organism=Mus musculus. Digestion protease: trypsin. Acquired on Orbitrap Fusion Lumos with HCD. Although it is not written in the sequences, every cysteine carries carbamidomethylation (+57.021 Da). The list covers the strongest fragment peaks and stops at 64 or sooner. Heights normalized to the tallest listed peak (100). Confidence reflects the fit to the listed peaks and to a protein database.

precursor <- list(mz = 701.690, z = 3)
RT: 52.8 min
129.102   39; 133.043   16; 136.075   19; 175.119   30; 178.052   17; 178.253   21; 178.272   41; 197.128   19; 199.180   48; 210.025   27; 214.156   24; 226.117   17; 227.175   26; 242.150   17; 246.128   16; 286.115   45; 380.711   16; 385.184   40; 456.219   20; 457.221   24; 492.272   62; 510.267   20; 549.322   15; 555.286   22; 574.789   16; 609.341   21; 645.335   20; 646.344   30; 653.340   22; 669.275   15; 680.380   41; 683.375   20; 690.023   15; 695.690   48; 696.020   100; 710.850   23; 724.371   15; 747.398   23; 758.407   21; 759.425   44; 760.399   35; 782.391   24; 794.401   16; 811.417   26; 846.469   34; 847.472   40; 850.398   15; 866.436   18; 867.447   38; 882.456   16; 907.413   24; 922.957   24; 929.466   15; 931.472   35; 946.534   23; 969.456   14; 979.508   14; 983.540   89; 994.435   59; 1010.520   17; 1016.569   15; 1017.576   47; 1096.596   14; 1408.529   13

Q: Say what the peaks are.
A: 175.119 -> y1; 645.335 -> y5; 782.391 -> y6; 929.466 -> y7; 653.340 -> y10(2+); 710.850 -> y11(2+); 760.399 -> y12(2+); 931.472 -> y15(2+); 242.150 -> b2; 683.375 -> b6; 456.219 -> y7-18(2+); 922.957 -> y15-17(2+); 979.508 -> y16-17(2+); 1010.520 -> b9-17; 214.156 -> a2; 695.690 -> precursor-18(3+); 696.020 -> precursor-17(3+)

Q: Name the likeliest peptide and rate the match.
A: QIENVVDKTFFHQENVR
Certainty: 0.99

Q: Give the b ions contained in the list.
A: b2 and b6.

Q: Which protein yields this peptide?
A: Large subunit GTPase 1 homolog (Lsg1, Q3UM18), residues 573 to 589.

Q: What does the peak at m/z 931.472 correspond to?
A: The signal at m/z 931.472 is annotated y15(2+): the last 15 residues (ENVVDKTFFHQENVR), charge 2+.